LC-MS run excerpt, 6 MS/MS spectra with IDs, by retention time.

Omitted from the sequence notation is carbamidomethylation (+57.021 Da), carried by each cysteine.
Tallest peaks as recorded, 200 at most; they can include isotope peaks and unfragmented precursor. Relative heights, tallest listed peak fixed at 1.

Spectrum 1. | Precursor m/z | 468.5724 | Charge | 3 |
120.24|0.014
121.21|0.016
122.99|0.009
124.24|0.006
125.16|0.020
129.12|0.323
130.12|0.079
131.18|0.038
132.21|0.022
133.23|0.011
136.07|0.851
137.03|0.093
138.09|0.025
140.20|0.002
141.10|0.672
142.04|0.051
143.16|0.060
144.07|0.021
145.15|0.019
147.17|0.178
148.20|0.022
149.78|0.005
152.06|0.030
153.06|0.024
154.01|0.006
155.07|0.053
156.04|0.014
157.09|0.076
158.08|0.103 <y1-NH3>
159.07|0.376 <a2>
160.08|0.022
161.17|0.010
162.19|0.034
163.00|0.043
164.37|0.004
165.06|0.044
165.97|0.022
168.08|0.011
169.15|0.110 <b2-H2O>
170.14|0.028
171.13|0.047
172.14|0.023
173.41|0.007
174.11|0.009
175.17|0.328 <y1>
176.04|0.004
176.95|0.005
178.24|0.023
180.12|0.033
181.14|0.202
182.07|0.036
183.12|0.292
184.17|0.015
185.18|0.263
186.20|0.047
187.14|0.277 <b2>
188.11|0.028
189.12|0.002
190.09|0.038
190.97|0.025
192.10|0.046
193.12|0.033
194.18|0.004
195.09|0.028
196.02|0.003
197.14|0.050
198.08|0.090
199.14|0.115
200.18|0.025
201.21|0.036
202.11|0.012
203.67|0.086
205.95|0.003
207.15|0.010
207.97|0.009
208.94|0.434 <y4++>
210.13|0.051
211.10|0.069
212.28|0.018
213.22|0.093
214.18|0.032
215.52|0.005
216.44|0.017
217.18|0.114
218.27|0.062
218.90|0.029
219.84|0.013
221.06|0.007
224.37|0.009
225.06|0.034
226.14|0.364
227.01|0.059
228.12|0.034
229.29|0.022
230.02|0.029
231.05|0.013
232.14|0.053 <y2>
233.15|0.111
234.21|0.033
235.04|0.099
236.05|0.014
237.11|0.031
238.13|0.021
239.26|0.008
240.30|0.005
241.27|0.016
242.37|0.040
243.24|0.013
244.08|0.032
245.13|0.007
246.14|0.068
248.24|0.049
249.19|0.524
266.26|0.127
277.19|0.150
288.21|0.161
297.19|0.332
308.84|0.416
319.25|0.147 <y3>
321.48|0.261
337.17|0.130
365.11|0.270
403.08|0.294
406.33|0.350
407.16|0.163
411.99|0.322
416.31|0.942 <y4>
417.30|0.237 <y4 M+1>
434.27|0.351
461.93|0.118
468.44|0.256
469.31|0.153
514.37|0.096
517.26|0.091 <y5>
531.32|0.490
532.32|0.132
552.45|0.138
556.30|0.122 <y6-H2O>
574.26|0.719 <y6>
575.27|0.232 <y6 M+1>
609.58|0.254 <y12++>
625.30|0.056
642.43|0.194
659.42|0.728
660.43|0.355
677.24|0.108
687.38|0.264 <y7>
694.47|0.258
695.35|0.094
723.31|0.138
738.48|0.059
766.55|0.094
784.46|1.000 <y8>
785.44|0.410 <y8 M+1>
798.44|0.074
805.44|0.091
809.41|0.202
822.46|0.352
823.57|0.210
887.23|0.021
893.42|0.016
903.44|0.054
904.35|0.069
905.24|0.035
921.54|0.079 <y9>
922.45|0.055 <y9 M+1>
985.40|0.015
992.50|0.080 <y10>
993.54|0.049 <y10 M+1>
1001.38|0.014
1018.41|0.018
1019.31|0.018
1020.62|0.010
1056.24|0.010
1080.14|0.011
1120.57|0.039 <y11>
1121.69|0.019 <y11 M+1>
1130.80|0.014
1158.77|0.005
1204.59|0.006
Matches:
#1 ADPQAHPLGTPSGR	99%
Molecular formula: C59H94N20O20
Matched intensity: 30%
Backbone bonds with an ion: 12 of 13
Neutral mass: 1402.695 Da

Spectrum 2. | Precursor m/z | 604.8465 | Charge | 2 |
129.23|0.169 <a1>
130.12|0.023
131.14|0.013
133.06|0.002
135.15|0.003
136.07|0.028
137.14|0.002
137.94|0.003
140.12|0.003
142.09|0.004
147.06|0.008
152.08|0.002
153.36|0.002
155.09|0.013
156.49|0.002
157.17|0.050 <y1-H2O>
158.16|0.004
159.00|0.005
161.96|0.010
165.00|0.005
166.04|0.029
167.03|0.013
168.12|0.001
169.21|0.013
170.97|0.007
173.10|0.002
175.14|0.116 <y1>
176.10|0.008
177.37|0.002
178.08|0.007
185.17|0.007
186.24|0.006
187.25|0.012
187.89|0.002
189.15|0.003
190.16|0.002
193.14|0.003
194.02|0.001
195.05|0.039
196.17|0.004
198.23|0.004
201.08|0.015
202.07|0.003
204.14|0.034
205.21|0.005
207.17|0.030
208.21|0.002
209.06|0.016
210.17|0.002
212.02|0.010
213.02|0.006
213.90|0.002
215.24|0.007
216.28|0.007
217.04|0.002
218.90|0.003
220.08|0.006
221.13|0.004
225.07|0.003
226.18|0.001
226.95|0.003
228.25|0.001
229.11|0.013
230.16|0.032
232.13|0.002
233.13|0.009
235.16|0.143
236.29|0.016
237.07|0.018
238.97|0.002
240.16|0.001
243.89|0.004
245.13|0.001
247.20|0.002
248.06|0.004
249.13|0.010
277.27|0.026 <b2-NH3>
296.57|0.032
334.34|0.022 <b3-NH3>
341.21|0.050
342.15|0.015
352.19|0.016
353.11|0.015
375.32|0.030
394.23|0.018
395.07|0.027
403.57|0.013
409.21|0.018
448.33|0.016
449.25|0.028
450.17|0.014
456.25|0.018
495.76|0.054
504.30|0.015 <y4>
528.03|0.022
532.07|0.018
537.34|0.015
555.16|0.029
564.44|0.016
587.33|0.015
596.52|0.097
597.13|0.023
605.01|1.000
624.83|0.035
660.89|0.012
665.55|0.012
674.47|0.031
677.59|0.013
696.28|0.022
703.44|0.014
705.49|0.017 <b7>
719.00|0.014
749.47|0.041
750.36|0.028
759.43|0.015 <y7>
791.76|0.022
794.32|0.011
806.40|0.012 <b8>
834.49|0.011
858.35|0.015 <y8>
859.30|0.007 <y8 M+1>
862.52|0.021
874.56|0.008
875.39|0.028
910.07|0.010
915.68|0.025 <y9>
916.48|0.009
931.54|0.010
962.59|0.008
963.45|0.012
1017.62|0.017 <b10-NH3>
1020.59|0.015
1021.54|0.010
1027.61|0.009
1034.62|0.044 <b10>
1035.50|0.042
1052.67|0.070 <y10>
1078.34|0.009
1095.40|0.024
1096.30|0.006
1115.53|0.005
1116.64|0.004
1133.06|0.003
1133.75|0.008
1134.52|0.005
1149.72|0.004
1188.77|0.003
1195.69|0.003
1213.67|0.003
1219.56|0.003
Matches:
#1 RHGVAAITLDR	99%
Molecular formula: C51H89N19O15
Matched intensity: 18%
Backbone bonds with an ion: 7 of 10
Neutral mass: 1207.678 Da

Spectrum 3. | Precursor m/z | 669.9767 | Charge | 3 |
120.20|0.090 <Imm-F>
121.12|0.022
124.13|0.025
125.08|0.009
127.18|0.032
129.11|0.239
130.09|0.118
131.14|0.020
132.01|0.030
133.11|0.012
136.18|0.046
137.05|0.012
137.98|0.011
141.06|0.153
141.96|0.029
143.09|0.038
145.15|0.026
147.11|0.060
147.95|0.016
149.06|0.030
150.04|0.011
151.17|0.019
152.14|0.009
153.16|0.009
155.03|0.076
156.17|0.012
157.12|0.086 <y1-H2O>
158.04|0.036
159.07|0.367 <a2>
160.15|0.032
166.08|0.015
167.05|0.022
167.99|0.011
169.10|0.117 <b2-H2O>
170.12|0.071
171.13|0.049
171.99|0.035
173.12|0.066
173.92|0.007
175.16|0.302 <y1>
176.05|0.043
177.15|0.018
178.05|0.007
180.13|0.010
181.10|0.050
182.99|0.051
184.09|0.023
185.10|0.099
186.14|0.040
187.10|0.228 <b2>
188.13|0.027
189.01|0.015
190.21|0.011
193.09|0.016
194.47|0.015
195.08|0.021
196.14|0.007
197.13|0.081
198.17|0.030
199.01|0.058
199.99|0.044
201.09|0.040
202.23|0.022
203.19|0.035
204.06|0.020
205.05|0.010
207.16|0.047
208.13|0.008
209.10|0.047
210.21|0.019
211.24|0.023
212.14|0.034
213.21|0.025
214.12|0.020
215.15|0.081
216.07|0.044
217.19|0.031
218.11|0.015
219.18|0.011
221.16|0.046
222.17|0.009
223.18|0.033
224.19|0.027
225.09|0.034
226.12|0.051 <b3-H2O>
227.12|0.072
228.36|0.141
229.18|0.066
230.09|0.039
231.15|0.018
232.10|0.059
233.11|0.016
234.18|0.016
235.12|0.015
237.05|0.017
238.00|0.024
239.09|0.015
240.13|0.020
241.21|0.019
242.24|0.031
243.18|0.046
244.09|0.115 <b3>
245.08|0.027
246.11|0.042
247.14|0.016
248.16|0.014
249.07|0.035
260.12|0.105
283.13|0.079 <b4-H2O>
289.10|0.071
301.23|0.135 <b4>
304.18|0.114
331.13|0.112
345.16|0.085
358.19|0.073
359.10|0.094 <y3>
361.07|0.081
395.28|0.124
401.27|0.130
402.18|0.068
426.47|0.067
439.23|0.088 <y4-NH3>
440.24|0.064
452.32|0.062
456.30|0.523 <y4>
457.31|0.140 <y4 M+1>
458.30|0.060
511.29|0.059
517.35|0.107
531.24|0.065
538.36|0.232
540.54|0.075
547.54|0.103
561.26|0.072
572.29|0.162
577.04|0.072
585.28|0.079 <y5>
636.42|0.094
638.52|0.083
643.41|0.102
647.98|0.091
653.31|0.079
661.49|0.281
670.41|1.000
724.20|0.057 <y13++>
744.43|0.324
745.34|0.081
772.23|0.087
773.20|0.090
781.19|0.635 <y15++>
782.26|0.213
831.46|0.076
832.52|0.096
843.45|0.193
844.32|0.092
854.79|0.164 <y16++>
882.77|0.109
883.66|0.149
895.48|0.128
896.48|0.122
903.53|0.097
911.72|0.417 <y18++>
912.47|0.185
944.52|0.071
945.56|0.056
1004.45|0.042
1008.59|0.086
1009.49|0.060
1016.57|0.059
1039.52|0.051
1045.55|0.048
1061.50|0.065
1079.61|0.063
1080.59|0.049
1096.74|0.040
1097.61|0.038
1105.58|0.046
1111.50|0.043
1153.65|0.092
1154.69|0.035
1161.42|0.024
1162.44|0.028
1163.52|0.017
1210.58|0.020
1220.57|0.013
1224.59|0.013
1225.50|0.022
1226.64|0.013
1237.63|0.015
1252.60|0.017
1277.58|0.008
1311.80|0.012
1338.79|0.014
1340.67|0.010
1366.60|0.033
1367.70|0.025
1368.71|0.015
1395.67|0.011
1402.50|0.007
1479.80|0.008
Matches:
#1 GEGGFGGERGPSTSFEPPSR	99%
Molecular formula: C85H126N26O31
Matched intensity: 26%
Backbone bonds with an ion: 9 of 19
Neutral mass: 2006.908 Da

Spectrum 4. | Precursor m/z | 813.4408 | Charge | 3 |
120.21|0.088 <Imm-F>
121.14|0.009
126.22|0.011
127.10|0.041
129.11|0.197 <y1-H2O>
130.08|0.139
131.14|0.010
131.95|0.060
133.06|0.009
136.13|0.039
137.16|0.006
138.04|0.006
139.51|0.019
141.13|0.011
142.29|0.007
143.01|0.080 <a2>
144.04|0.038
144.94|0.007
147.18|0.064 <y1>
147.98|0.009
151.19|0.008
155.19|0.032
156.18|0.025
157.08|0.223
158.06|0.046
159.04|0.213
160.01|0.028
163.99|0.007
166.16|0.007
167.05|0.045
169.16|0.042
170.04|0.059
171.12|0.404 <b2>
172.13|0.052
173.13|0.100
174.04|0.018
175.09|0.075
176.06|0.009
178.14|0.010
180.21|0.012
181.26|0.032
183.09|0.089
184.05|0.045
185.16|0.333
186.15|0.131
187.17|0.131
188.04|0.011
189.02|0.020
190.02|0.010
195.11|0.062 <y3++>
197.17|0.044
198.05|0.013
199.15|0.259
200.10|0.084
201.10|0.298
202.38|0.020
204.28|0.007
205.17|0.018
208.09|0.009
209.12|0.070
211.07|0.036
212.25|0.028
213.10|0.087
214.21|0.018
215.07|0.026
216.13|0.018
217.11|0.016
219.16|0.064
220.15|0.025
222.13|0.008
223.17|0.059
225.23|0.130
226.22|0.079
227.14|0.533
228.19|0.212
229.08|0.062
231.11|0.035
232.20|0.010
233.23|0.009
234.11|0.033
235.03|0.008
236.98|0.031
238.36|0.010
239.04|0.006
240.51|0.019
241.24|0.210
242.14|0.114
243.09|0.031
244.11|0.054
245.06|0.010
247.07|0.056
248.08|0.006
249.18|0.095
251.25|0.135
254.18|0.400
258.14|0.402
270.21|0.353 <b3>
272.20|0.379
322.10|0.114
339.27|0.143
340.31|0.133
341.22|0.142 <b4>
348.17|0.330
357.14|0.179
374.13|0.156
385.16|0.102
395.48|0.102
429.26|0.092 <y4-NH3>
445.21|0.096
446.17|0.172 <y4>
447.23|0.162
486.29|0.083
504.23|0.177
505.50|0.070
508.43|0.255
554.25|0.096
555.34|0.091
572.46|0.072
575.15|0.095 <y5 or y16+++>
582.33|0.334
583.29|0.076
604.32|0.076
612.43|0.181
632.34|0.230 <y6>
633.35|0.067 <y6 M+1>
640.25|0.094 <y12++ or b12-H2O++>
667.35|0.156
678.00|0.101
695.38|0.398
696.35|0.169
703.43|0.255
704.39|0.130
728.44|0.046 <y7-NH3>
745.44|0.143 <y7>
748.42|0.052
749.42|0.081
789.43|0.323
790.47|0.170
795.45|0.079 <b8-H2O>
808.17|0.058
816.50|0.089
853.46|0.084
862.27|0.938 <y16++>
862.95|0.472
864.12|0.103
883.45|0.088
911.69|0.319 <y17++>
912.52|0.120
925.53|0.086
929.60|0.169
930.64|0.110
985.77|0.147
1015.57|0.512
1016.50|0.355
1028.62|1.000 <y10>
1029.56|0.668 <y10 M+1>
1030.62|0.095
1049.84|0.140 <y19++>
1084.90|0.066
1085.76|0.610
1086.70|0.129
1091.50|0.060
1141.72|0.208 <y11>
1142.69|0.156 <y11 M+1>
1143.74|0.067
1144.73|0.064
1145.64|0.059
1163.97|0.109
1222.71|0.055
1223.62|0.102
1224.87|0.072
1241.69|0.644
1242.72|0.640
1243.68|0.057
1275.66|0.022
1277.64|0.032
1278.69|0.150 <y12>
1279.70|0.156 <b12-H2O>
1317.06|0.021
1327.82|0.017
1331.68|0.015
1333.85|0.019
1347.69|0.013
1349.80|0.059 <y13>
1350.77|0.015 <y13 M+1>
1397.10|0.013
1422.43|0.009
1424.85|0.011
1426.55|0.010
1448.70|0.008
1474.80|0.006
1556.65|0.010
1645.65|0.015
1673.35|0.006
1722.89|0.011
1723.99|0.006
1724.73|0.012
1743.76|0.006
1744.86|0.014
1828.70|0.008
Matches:
#1 IGVAEFVPEFAHLPSVLGEGNKK	99%
Molecular formula: C113H176N28O32
Matched intensity: 27%
Backbone bonds with an ion: 14 of 22
Neutral mass: 2437.301 Da

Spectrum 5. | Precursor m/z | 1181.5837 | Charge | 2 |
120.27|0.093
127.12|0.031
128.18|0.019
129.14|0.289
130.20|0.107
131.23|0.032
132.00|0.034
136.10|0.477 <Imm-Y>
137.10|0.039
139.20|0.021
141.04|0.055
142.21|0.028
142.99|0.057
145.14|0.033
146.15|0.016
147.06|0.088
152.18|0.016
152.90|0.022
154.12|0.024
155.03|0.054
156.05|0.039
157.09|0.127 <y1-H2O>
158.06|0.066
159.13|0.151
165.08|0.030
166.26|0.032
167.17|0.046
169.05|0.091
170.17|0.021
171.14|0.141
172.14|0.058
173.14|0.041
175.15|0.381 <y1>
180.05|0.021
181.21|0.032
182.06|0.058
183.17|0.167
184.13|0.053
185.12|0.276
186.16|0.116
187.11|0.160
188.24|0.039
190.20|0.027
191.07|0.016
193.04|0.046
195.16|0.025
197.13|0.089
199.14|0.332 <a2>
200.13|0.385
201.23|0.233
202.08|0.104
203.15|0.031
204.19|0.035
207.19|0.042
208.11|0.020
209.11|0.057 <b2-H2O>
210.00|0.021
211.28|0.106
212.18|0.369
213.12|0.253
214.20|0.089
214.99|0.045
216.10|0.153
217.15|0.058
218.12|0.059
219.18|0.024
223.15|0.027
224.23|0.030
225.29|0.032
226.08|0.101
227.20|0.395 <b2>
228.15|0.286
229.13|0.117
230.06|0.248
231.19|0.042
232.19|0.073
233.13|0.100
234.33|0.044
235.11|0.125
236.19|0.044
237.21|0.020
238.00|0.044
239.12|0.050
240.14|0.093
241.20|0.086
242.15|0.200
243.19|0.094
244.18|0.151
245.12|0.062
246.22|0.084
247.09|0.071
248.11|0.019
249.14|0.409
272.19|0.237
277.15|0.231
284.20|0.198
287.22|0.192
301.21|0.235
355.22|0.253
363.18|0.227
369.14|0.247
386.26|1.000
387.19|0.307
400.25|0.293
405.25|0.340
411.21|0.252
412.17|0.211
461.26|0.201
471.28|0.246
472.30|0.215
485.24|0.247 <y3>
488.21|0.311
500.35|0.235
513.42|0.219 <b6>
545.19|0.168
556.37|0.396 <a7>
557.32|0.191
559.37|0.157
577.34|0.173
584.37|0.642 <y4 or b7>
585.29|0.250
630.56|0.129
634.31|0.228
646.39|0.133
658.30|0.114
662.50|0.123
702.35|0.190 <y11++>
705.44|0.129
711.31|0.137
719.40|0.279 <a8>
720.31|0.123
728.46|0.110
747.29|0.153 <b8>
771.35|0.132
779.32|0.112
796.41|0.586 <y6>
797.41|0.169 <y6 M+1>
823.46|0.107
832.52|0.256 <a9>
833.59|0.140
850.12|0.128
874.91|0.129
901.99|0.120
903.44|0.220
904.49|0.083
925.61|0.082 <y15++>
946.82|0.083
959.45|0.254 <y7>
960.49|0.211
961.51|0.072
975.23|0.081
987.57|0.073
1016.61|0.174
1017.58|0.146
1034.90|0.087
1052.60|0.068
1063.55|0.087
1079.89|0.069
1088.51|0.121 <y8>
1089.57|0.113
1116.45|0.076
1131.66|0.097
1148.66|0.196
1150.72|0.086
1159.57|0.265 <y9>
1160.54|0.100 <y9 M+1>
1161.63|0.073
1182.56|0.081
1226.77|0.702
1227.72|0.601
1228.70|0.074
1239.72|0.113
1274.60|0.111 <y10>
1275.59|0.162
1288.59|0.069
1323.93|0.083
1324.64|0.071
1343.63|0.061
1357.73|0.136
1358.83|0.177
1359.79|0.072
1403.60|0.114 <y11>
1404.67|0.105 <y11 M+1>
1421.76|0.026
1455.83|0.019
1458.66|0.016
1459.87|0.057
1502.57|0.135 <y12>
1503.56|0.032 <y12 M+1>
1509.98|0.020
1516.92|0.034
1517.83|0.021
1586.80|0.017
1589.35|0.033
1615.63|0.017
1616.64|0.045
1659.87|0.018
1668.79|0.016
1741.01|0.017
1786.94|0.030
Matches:
#1 LLASGAAYIVEDAEYPDVYFR	99%
Molecular formula: C110H160N24O34
Matched intensity: 23%
Backbone bonds with an ion: 12 of 20
Neutral mass: 2361.153 Da

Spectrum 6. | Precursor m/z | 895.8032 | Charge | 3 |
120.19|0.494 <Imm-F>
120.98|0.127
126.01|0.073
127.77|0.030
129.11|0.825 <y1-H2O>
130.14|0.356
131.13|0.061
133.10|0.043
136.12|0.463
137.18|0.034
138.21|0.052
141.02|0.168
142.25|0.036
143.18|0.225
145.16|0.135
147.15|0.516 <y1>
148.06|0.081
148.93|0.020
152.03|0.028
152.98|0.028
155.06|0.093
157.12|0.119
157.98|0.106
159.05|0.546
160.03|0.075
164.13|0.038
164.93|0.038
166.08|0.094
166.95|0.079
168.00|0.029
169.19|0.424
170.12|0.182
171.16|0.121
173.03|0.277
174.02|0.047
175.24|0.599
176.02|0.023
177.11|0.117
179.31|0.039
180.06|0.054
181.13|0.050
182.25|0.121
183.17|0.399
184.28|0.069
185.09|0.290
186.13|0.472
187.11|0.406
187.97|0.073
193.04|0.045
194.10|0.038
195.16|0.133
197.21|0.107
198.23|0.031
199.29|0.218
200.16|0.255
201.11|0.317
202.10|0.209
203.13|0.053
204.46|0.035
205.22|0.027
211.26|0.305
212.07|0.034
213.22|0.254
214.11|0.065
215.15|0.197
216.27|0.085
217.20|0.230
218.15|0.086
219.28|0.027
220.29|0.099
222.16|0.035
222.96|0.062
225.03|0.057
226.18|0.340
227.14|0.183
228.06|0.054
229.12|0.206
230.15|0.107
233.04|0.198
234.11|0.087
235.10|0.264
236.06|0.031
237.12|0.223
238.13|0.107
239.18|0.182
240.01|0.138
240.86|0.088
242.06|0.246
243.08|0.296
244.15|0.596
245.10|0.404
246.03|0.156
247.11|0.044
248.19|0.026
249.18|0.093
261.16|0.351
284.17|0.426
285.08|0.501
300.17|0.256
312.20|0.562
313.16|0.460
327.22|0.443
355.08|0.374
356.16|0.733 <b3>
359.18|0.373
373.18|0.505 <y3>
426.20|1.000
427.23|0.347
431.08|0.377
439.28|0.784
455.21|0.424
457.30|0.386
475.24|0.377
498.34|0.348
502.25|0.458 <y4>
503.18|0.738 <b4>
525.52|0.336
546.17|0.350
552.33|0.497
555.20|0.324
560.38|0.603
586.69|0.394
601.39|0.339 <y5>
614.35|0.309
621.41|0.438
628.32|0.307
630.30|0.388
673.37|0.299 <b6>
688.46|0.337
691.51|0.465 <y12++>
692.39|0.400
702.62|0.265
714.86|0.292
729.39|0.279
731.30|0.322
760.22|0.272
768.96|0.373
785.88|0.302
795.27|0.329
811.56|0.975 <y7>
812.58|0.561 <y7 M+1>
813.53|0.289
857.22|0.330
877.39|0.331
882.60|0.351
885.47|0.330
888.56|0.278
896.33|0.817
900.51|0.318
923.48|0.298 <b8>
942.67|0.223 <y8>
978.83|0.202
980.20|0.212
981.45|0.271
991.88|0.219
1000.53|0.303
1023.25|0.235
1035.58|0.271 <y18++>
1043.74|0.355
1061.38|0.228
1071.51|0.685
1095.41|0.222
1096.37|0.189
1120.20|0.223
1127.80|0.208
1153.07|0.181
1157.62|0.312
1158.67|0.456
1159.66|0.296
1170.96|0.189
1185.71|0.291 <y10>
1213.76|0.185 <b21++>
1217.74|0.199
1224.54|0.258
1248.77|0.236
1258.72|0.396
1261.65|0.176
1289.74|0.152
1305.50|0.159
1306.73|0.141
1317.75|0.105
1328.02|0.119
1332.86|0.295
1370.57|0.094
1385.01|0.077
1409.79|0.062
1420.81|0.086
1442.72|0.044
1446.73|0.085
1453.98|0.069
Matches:
#1 (-17.03)-QEDFIGIHFFSPVDKMPLVEIIK	99%
Molecular formula: C128H193N27O34S
Matched intensity: 17%
Backbone bonds with an ion: 14 of 22
Neutral mass: 2684.388 Da

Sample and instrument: Sample from Mycolicibacterium smegmatis. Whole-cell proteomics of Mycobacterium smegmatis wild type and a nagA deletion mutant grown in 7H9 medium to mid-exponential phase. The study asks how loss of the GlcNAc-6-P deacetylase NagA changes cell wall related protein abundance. Sample details: material: whole cells; medium: Middlebrook 7H9; time: mid-exponential phase (OD600 0.8); genotype: wild type. The enzyme used for digestion was trypsin. Instrument = Orbitrap Fusion. Low-resolution MS/MS; allow 0.5 m/z on fragment masses.